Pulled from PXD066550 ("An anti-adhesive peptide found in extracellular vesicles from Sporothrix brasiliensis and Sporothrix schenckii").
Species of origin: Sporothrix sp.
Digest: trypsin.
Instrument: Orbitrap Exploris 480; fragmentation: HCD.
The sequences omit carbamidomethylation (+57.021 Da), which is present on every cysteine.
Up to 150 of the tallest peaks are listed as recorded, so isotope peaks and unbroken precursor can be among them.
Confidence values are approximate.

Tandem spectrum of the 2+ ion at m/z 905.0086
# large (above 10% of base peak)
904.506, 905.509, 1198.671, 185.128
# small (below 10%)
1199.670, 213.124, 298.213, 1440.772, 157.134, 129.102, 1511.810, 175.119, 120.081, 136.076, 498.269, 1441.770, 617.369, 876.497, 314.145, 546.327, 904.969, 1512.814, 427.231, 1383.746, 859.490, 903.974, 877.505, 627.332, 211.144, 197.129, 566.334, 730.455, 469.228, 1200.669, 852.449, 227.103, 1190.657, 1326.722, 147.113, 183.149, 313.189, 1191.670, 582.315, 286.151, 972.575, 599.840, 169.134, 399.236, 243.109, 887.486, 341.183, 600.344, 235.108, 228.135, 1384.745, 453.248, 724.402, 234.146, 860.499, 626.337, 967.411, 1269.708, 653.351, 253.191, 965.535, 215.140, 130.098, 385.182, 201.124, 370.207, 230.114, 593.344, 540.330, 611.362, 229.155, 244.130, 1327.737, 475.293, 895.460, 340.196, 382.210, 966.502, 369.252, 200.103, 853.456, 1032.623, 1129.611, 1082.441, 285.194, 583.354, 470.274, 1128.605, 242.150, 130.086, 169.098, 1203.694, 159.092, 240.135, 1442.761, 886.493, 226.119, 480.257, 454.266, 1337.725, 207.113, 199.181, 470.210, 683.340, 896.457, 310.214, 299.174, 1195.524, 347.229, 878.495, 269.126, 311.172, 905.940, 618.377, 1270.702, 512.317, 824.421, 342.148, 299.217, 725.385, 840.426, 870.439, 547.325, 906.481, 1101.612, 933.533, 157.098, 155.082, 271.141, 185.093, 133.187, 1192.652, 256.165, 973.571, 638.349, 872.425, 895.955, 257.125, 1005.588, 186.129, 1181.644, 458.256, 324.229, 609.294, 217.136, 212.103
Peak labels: 129.102 -> y1-H2O | 130.086 -> y1-NH3 | 147.113 -> y1 | 157.134 -> a2 | 185.128 -> b2 | 226.119 -> internal GAP | 234.146 -> y2 | 242.150 -> internal IAG | 243.109 -> internal AGGG | 256.165 -> internal IAA | 271.141 -> internal AAQ | 298.213 -> b3 | 299.174 -> internal IAGG | 299.217 -> b3 M+1 | 313.189 -> internal AQL | 347.229 -> y3 | 369.252 -> b4 | 458.256 -> y4-NH3 | 469.228 -> internal PEIE | 475.293 -> y4 | 546.327 -> y5 | 582.315 -> internal PEIEI | 593.344 -> b8-H2O | 599.840 -> y11++ | 600.344 -> y11++ M+1 | 617.369 -> y6 | 618.377 -> y6 M+1 | 653.351 -> internal PEIEIA | 730.455 -> y7 | 859.490 -> y8 | 860.499 -> y8 M+1 | 972.575 -> y9 | 973.571 -> y9 M+1 | 1101.612 -> y10 | 1181.644 -> y11-NH3 | 1192.652 -> b13 | 1198.671 -> y11 | 1199.670 -> y11 M+1 | 1200.669 -> y11 M+2 | 1269.708 -> y12 | 1270.702 -> y12 M+1 | 1326.722 -> y13 | 1383.746 -> y14 | 1384.745 -> y14 M+1 | 1440.772 -> y15 | 1441.770 -> y15 M+1 | 1442.761 -> y15 M+2 | 1511.810 -> y16 | 1512.814 -> y16 M+1
Top candidate: ALIAGGGAPEIEIAAQLSK
Confidence: 0.99
Elemental formula: C80H137N21O26
Bonds covered: 17 of 18
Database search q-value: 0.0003
Order not shown by the fragments: A1-L2